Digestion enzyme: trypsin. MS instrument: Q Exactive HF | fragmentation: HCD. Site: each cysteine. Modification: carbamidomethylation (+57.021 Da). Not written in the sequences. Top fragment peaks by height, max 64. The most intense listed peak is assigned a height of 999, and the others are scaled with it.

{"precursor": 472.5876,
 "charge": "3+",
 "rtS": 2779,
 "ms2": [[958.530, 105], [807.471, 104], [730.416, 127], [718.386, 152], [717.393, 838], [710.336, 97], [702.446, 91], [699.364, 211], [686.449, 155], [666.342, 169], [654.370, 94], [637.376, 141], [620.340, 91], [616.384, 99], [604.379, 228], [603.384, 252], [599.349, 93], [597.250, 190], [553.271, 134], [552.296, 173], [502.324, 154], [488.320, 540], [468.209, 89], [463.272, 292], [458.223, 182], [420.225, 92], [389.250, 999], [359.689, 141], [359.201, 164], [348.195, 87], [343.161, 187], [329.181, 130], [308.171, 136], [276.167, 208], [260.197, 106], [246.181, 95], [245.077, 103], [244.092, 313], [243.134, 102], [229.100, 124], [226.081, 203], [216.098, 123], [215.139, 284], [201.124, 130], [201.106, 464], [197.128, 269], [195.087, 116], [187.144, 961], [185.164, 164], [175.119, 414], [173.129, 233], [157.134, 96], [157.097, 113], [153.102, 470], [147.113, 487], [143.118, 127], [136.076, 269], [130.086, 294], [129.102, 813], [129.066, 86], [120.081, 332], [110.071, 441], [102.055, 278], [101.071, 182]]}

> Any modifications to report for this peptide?
No, none.

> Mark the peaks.
y1 +R at 175.12, y2 +T at 276.17, y3 +L at 389.25, y4 +V at 488.32, y6 +NQ at 730.42, y8 +VE at 958.53, b2 +TI at 215.14, b3 +N at 329.18, b4 +E at 458.22, y5-17 at 599.35, b2-18 at 197.13, a2 at 187.14, internal NEV at 343.16, Imm-Q at 101.07, Imm-E at 102.06

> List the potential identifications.
TINEVENQVLTR
Assignment confidence: 0.99
Lower-ranked matches: none found

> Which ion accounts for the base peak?
It is y3 at m/z 389.250: the last 3 residues (LTR), charge 1+.

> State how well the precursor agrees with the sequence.
The theoretical value, m/z 472.5878, yields a relative error of -0.4 ppm.

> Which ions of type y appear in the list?
y1, y2, y3, y4, y6 and y8.

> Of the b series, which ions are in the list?
b2, b3 and b4.